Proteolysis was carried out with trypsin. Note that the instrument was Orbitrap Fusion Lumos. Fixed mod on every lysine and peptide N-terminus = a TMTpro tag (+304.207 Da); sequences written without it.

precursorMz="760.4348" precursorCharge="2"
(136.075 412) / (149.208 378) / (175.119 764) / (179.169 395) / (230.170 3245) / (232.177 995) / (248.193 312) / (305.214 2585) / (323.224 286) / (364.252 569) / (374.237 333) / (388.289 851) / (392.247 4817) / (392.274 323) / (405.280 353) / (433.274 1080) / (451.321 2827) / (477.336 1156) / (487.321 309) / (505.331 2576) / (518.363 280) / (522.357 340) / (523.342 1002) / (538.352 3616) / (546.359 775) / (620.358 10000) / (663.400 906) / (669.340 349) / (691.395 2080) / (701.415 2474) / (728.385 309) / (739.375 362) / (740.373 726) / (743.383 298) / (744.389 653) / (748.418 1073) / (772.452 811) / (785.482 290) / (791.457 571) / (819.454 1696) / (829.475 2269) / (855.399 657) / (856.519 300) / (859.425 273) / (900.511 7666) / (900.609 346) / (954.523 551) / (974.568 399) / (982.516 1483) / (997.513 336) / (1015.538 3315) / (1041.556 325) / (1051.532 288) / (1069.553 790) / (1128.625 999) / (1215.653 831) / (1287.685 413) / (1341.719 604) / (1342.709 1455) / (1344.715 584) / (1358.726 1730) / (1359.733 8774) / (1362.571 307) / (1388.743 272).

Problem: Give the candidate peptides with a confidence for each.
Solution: SLN(deam)AGAYSK (99%)

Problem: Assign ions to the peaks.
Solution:
* 451.321 = y1 +K
* 538.352 = y2 +S
* 701.415 = y3 +Y
* 772.452 = y4 +A
* 829.475 = y5 +G
* 900.511 = y6 +A
* 1015.538 = y7 +N(deam)
* 1128.625 = y8 +L
* 392.247 = b1 +S
* 505.331 = b2 +L
* 620.358 = b3 +N(deam)
* 691.395 = b4 +A
* 748.418 = b5 +G
* 819.454 = b6 +A
* 982.516 = b7 +Y
* 1069.553 = b8 +S
* 487.321 = b2-H2O
* 1051.532 = b8-H2O
* 364.252 = a1
* 477.336 = a2
* 663.400 = a4
* 791.457 = a6
* 954.523 = a7
* 1041.556 = a8
* 136.075 = immonium Y
* 305.214 = cleaved tag

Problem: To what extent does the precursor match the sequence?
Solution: We calculate m/z 760.4342, so the error is +0.8 ppm.

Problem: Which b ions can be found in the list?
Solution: b1, b2, b3, b4, b5, b6, b7 and b8.